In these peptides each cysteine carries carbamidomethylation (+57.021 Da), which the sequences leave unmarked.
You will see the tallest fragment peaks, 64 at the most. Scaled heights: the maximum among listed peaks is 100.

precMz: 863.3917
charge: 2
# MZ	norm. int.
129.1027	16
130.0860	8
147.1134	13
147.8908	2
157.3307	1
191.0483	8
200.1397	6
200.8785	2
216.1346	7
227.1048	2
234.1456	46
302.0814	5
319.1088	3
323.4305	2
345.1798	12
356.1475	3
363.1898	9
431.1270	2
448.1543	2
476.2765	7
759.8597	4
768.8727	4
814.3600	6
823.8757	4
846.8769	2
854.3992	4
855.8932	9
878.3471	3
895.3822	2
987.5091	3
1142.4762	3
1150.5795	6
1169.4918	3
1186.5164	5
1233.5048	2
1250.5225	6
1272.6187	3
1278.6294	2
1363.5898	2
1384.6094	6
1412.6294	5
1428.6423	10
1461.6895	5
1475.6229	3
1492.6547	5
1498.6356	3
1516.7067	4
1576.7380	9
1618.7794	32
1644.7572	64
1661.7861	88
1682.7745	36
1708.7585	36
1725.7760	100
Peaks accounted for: y1 +K (147.1134) | y2 +S (234.1456) | y3 +E (363.1898) | y4 +I (476.2765) | y8 (987.5091) | y9 +Y (1150.5795) | y10 +Q (1278.6294) | b1 +(carb)-M(ox) (191.0483) | b2 +Q (319.1088) | b3 +E (448.1543) | b6 +QYR (895.3822) | b9 +PEE (1250.5225) | b10 +I (1363.5898) | b11 +E (1492.6547) | y1-H2O (129.1027) | y1-NH3 (130.0860) | y2-H2O (216.1346) | y3-H2O (345.1798) | y12-NH3++ (759.8597) | b2-NH3 (302.0814) | b3-NH3 (431.1270) | b6-NH3 (878.3471) | b9-CH4SO (1186.5164) | b9-NH3 (1233.5048) | b11-CH4SO (1428.6423) | b11-NH3 (1475.6229) | parent-H2O++ (854.3992) | parent (1725.7760) | internal PEE (356.1475)
Sequence: (carb)-M(ox)QEQYRPEEIESK
Chance of being right: 90%
PTMs: carbamylation on the N-terminus and oxidation on M1 | Theoretical neutral mass: 1724.7676 Da | Share of listed intensity explained: 47% | Cleavages seen: 10 of 12 | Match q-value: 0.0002 | Order not fixed by the main ion series: P7-E9

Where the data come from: Sampled organism(s): Enterobacter cloacae. Conditions of this sample: strain: ATCC 23355; material: cell lysate; extract: streptavidin enrichment of click-labelled proteins. Protease: trypsin. Tandem mass spectra were obtained on Q Exactive Plus. Fragment peaks have been charge-reduced to 1+ wherever their charge could be determined.